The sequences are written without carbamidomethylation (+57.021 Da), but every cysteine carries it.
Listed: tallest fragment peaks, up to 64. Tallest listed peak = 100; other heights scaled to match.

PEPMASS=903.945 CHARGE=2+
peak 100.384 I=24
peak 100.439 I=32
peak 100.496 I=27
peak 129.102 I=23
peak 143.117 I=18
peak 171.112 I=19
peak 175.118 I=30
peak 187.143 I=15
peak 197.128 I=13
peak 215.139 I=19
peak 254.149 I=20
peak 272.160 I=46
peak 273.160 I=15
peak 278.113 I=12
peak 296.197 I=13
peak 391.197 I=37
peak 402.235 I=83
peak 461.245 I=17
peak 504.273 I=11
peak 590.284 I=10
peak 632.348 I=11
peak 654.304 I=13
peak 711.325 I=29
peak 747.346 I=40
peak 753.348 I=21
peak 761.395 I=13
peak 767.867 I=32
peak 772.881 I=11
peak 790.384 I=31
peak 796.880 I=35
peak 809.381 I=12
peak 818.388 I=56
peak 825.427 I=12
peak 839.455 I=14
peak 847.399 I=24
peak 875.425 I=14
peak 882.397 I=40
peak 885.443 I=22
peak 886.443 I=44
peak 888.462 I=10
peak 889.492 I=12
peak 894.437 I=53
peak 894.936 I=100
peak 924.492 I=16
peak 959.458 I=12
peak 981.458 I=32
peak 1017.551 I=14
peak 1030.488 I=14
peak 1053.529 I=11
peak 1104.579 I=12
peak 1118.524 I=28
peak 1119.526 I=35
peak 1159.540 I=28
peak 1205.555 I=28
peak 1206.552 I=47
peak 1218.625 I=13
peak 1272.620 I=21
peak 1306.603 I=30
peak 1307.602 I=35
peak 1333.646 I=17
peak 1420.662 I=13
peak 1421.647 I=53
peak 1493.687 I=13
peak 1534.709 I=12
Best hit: ITVCDNSGAKEALCIR (0.75); alternatively LTVCDNSGAKEALCIR (0.20)
These differ only by I and L, which have the same mass.
Measured neutral mass: 1805.875 Da
Fragment assignments, taking the likeliest candidate: 175.118 = y1; 632.348 = y5; 761.395 = y6; 889.492 = y7; 1017.551 = y9; 1104.579 = y10; 1218.625 = y11; 1333.646 = y12; 1493.687 = y13; 747.346 = y13 2+; 796.880 = y14 2+; 847.399 = y15 2+; 215.139 = b2; 197.128 = b2-H2O; 296.197 = b3-H2O; 187.143 = a2; 894.936 = p-H2O 2+

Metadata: Digestion of the proteins employed trypsin. Data were collected with HCD fragmentation on Orbitrap Exploris 480.